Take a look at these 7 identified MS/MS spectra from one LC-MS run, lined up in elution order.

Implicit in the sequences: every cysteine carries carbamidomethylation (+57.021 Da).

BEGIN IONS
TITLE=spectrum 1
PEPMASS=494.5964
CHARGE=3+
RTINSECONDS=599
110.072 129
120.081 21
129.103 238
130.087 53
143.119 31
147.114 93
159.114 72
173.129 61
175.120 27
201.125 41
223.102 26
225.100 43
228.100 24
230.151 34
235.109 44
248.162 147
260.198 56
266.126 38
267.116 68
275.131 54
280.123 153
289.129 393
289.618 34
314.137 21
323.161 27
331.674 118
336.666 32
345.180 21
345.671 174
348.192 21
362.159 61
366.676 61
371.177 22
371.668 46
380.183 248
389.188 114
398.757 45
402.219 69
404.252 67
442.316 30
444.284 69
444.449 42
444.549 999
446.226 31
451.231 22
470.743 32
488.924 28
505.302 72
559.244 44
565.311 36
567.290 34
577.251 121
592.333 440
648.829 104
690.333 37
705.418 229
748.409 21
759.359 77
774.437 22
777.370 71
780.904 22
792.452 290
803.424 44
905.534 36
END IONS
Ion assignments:
110.07	immonium H
129.10	y1-H2O
130.09	y1-NH3
147.11	y1
173.13	internal-LS-CO
201.13	internal-LS
223.10	b4-H2O++
225.10	b2
230.15	y2-H2O
248.16	y2
280.12	b5-H2O++
289.13	b5++
336.67	b6-H2O++
345.18	internal-STGV
345.67	b6++
362.16	b3
380.18	b7-H2O++
389.19	b7++
404.25	y4
488.92	p-NH3+++
505.30	y5
559.24	b5-H2O
577.25	b5
592.33	y6
690.33	b6
705.42	y7
759.36	b7-H2O
774.44	y8-H2O
777.37	b7
792.45	y8
905.53	y9
Peptide candidates:
* HSHTNLSISTGVTK	99%
Modifications: none
Formula: C62H104N20O22
Calculated mass: 1480.7634 Da
Bonds covered: 10 of 13

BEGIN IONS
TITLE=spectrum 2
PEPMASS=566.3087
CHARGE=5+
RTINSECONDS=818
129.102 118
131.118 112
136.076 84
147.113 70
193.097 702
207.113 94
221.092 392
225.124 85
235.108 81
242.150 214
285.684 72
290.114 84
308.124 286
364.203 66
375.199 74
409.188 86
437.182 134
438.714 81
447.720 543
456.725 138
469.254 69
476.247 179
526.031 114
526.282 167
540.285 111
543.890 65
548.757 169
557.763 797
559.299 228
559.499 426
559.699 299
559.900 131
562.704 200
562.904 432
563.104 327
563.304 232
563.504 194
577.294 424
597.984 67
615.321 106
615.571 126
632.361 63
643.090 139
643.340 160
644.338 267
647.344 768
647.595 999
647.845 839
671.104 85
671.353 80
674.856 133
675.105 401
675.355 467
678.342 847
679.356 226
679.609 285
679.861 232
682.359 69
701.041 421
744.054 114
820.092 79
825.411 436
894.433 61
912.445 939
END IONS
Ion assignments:
129.10	y1-H2O
136.08	immonium Y
147.11	y1
225.12	b2-NH3
242.15	b2
364.20	b6++
469.25	y8++
562.70	p-H2O^5
562.90	p-NH3^5
563.10	p-NH3^5 isotope
563.30	p-NH3^5 2nd isotope
563.50	p-NH3^5 3rd isotope
597.98	b15+++
615.32	y15+++
632.36	y5
644.34	y16+++
701.04	y18+++
744.05	y19+++
820.09	y21+++
Peptide candidates:
* LQKDLEGLSQRHEEKVAAYDKLEK	90%
Modifications: none
Formula: C123H203N35O41
Calculated mass: 2826.4876 Da
Bonds covered: 10 of 23

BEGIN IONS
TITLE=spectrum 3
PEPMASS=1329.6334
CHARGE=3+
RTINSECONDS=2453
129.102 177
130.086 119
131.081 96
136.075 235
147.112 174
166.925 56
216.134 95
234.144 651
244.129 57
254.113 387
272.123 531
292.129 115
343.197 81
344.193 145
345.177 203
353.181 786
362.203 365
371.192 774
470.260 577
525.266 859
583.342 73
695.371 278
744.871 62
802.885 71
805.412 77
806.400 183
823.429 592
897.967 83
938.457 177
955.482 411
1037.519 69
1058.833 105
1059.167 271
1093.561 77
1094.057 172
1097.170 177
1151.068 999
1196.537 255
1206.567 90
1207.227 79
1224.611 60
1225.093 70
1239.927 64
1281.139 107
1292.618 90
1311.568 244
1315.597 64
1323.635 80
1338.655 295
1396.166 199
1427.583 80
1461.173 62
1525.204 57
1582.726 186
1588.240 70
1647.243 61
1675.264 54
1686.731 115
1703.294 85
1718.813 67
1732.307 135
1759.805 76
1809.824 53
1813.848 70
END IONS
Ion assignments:
129.10	y1-H2O
130.09	y1-NH3
136.08	immonium Y
147.11	y1
216.13	y2-H2O
234.14	y2
244.13	a3
254.11	b3-H2O
272.12	b3
292.13	internal-YQ
343.20	a4
344.19	y3-H2O
345.18	y3-NH3
353.18	b4-H2O
362.20	y3
371.19	b4
470.26	b5
525.27	y4
583.34	b6
695.37	y6
805.41	y7-H2O
806.40	y7-NH3
823.43	y7
897.97	b16++
938.46	y8
955.48	b17++
1093.56	b19++
1094.06	b19++ isotope
1151.07	b20++
1196.54	y10
1224.61	b21++
1281.14	b22++
1311.57	y11
1323.64	p-H2O+++
1338.66	b23++
1396.17	b24++
1525.20	b26++
1582.73	b27++
1675.26	b29++
1686.73	y14
Peptide candidates:
* (ac)-AGTVVLDDVELREAQRDYLDFLDDEEDQGIYQSK	99%
Modifications: acetylation on the N-terminus
Formula: C172H264N44O65
Calculated mass: 3985.8705 Da
Bonds covered: 20 of 33

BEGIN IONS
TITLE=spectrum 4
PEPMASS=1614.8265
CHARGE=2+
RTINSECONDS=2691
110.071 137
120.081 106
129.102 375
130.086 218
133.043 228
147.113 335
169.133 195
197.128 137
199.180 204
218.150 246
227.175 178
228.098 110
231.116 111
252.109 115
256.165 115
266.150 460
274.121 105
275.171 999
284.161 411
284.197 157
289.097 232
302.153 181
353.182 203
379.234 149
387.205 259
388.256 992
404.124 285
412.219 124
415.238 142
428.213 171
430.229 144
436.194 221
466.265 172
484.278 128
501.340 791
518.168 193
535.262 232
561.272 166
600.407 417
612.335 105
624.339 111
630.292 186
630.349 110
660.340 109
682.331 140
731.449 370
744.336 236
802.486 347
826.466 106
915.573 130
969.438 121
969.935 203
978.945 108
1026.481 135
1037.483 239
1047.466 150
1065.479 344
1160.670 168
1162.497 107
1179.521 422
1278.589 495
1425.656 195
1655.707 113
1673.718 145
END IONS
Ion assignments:
110.07	immonium H
120.08	immonium F
129.10	y1-H2O
130.09	y1-NH3
133.04	immonium C(cam)
147.11	y1
169.13	internal-PV-CO
197.13	internal-PV
199.18	a2
218.15	y2
227.18	b2
231.12	internal-MV
252.11	internal-HN
256.17	internal-ALA
266.15	internal-SPV-H2O
274.12	internal-LC
275.17	y3
284.16	internal-SPV
284.20	internal-LLG
289.10	internal-CQ
302.15	internal-AMV
387.21	b3
388.26	y4
404.12	internal-CQD
415.24	internal-LAMV
436.19	internal-NPSH
484.28	internal-PVSIS
501.34	y5
518.17	internal-CQDN
535.26	internal-PSHNV
600.41	y6
630.29	b5
682.33	internal-PSHNVF
731.45	y7
744.34	b6
802.49	y8
915.57	y9
969.44	b17-H2O++
969.94	b17-NH3++
1037.48	a9
1047.47	b9-H2O
1065.48	b9
1160.67	y12
1162.50	b10-NH3
1179.52	b10
1278.59	b11
1425.66	b12
1655.71	b14-NH3
Peptide candidates:
* ILCQDNPSHNVFCSPVSISSALAMVLLGAK	99%
Modifications: only the fixed ones
Formula: C140H230N38O43S3
Calculated mass: 3227.6141 Da
Bonds covered: 18 of 29

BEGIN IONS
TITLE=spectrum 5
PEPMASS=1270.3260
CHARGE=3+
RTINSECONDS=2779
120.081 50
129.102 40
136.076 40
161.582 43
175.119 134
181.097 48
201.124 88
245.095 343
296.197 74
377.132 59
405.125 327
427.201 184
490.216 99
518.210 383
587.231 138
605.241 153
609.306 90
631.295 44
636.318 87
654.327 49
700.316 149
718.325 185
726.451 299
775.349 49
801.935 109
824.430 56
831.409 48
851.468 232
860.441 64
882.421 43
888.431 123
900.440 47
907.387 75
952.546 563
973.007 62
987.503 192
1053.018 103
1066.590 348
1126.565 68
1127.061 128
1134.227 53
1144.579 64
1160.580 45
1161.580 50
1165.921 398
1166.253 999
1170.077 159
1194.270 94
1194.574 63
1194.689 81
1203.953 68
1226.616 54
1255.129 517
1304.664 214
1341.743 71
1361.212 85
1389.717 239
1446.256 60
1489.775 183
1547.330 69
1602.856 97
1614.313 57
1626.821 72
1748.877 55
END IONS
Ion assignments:
120.08	immonium F
175.12	y1
201.12	b2
245.10	internal-PM(ox)
296.20	b3-H2O
405.13	internal-PM(ox)C
518.21	internal-IPM(ox)C
605.24	internal-PM(ox)CLS
654.33	b6-CH4SO
700.32	b6-H2O
718.33	b6
726.45	y6
801.94	y14++
831.41	b7
851.47	y15++
952.55	y8
973.01	y18++
1053.02	y19++
1066.59	y9
1126.57	y20++
1127.06	y20++ isotope
1165.92	y32+++
1166.25	y32+++ isotope
1170.08	y21++
1194.69	y10
1226.62	y22++
1255.13	y23++
1304.66	y24++
1341.74	y11
1361.21	y25++
1389.72	y26++
1446.26	y27++
1489.78	y28++
1602.86	y14
Peptide candidates:
* ISIPM(ox)CLSLGLVGLSFCGADVGGFFKNPEPELLVR	99%
Modifications: oxidation on M5
Formula: C172H274N42O49S3
Calculated mass: 3807.9402 Da
Bonds covered: 22 of 34

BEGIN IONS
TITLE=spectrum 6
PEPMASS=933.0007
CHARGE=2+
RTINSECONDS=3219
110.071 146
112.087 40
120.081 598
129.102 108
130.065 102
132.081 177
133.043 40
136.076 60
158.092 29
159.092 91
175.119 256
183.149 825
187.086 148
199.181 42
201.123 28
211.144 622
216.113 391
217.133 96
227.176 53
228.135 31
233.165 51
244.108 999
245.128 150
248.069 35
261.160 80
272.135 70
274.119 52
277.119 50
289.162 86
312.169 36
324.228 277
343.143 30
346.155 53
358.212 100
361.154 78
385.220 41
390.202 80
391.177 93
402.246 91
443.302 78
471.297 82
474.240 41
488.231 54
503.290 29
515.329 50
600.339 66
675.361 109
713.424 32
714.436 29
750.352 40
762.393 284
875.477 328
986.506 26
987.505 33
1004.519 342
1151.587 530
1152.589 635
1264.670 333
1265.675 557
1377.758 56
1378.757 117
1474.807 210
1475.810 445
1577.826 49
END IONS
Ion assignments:
112.09	immonium R-NH3
120.08	immonium F
133.04	immonium C(cam)
158.09	y1-NH3
159.09	immonium W
175.12	y1
183.15	internal-PI-CO
199.18	internal-IL-CO
201.12	internal-LS
211.14	internal-PI
216.11	a2
217.13	internal-FP-CO
227.18	internal-IL
228.14	internal-IN
233.17	internal-LF-CO
244.11	b2
245.13	internal-FP
248.07	internal-SC
261.16	internal-LF
272.14	y2-NH3
277.12	internal-FE
289.16	y2
324.23	internal-PIL
343.14	internal-LSC-H2O
358.21	internal-FPI
361.15	internal-LSC
385.22	y3-NH3
390.20	internal-LFE
391.18	b3
402.25	y3
471.30	internal-FPIL
474.24	internal-LSCI
488.23	b4
503.29	internal-ILFE
515.33	y4
600.34	internal-PILFE
675.36	y5
713.42	internal-PILFEL
762.39	y6
875.48	y7
986.51	y8-H2O
1004.52	y8
1151.59	y9
1152.59	y9 isotope
1264.67	y10
1377.76	y11
1474.81	y12
Peptide candidates:
* GWFPILFELSCIINR	99%
Modifications: only the fixed ones
Formula: C89H133N21O21S
Calculated mass: 1863.9706 Da
Bonds covered: 13 of 14

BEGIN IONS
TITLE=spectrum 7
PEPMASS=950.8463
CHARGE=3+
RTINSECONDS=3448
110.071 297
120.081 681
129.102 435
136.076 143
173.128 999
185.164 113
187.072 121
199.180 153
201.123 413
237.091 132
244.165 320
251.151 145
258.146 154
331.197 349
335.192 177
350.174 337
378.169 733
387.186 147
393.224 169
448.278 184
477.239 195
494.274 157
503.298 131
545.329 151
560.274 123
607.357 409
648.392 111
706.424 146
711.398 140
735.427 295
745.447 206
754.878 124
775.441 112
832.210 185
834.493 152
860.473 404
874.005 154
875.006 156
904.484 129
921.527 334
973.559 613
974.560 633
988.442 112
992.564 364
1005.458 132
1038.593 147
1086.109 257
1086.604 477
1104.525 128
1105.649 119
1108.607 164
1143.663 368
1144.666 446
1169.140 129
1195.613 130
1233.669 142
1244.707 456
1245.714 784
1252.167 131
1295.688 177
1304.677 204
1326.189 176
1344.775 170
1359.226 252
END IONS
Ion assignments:
120.08	immonium F
129.10	y1-H2O
173.13	a2
201.12	b2
244.17	y2
258.15	b3
331.20	y3
387.19	b4
503.30	internal-VKQF
545.33	y5
745.45	y7
860.47	y8
874.01	y16++
973.56	y9
974.56	y9 isotope
1005.46	b9
1104.53	b10
1143.66	y11
1144.67	y11 isotope
1195.61	b22-NH3++
1244.71	y12
1252.17	b23-NH3++
Peptide candidates:
* SLGEENFEVVKQFVTGIIDSLTISPK	99%
Modifications: none
Formula: C129H208N30O42
Calculated mass: 2849.5062 Da
Bonds covered: 13 of 25

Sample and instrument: Species: Homo sapiens. The sample: clinical group: histologically normal; time: fetal; material: ovary; extract: basic reversed-phase peptide fractionation; method: basic reversed-phase fractionation, LTQ Orbitrap Velos; fraction: 04. Digestion of the proteins employed trypsin. The method of fragmentation was HCD.